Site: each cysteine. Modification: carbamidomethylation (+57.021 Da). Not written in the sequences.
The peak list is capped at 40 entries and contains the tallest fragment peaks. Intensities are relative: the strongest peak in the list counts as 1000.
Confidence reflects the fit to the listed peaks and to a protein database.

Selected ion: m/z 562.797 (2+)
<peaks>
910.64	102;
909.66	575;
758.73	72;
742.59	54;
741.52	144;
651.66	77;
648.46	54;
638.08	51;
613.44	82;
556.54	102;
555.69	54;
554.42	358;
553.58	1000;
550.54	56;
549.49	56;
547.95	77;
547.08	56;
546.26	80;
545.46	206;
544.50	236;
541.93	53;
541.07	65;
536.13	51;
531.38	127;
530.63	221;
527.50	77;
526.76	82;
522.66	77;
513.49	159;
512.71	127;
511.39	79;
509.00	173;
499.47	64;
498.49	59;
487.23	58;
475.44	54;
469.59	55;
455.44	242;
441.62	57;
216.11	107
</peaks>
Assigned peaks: no assignments
What it could be: not identified
Precursor neutral mass: 1123.579 Da

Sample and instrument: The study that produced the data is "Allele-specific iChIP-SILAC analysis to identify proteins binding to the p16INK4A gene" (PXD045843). The sample originates from Homo sapiens. SILAC heavy/light cells mixed, anti-FLAG iChIP, short SDS-PAGE cut into 6 gel pieces, in-gel trypsin digestion; nano-LC C18 reversed phase on LTQ Orbitrap Velos. Sample details: strain: HCT116; material: cells; treatment: anti-FLAG immunoprecipitation (iChIP of p16INK4A locus). Proteins were subjected to digestion with trypsin. Fragmentation by CID; spectra measured on LTQ Orbitrap Velos. Fragments were measured at unit resolution, so match them within 0.5 m/z.